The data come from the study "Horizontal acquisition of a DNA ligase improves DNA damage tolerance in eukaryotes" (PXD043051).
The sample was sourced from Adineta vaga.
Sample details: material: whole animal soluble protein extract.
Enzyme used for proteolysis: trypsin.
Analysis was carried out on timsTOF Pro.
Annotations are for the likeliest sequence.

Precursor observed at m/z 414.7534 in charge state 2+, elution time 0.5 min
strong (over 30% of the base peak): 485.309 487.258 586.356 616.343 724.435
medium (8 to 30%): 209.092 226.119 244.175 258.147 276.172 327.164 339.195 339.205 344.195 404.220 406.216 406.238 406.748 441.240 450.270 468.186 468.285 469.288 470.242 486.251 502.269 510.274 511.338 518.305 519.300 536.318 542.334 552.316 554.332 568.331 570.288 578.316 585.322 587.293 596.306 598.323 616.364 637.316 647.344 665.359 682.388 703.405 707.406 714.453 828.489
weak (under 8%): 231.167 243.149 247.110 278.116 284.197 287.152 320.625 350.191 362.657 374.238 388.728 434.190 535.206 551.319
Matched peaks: {"226.119": "b2-NH3", "243.149": "b2", "258.147": "y2-NH3", "327.164": "b3-NH3", "339.205": "internal PLQ", "344.195": "b3", "406.238": "precursor-NH3²⁺", "441.240": "b4", "468.285": "y4-NH3", "485.309": "y4", "536.318": "b5-H2O", "554.332": "b5", "586.356": "y5", "665.359": "b6-NH3", "682.388": "b6", "714.453": "y6"}
Hits:
1. NKTPLQK (confidence 99%)
Elemental formula: C36H65N11O11 | Calculated monoisotopic mass: 827.4865 Da | Error: +6.9 ppm | Intensity explained: 37% | Backbone bonds with an ion: 6 of 6 | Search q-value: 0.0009